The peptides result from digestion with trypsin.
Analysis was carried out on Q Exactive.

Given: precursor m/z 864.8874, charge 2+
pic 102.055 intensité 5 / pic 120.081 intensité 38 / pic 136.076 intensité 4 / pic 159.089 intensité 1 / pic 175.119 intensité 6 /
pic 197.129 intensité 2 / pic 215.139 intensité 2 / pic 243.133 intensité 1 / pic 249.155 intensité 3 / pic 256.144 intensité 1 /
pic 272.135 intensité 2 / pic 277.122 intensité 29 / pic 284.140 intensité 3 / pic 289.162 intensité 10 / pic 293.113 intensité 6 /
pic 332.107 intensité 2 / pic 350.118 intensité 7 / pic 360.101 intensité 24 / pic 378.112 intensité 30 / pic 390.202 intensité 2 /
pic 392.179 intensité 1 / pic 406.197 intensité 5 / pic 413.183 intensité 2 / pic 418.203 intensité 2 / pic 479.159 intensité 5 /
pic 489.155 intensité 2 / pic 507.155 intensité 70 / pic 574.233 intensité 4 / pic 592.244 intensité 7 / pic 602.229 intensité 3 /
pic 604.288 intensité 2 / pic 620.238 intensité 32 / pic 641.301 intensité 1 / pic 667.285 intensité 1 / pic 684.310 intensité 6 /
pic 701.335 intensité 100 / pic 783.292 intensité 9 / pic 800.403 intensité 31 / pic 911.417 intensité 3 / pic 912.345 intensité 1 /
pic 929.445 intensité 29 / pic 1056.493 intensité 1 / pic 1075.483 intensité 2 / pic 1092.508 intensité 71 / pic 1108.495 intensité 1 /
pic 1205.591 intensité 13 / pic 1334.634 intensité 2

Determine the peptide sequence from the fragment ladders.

With a charge of 2+, the precursor at m/z 864.8874 amounts to 1727.760 Da as a neutral molecule.

From a start of water plus a proton (19.018), the y ions read from the C-terminal end:
y1 175.119: +156.101 = R
y2 289.162: +114.043 = N
y3 418.203: +129.041 = E
y4 604.288: +186.085 = W
y5 701.335: +97.047 = P
y6 800.403: +99.068 = V
y7 929.445: +129.042 = E
y8 1092.508: +163.063 = Y
y9 1205.591: +113.083 = L/I
y10 1334.634: +129.043 = E
Whole peptide (MH+) minus the last y ion: 394.13 = an unassigned stretch

These steps get as far as <gap 394.13>ELYEVPWENR, leaving the gaps open. Any L could be I.

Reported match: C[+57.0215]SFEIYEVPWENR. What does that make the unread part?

C[+57.0215]SF accounts for the 394.13 gap (calc. 394.131).
Calculated mass 1727.761 Da; observed 1727.760 Da.

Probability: 99%
Peaks accounted for:
- 102.06: immonium E
- 120.08: immonium F
- 136.08: immonium Y
- 159.09: immonium W
- 175.12: y1
- 197.13: int. VP
- 215.14: int. EI-CO
- 243.13: int. EI
- 256.14: int. PW-CO
- 272.14: y2-NH3
- 284.14: int. PW
- 289.16: y2
- 293.11: int. YE
- 390.20: int. FEI
- 392.18: int. YEV
- 406.20: int. EIY
- 413.18: int. PWE
- 418.20: y3
- 604.29: y4
- 684.31: y5-NH3
- 701.34: y5
- 800.40: y6
- 929.45: y7
- 1075.48: y8-NH3
- 1092.51: y8
- 1205.59: y9
- 1334.63: y10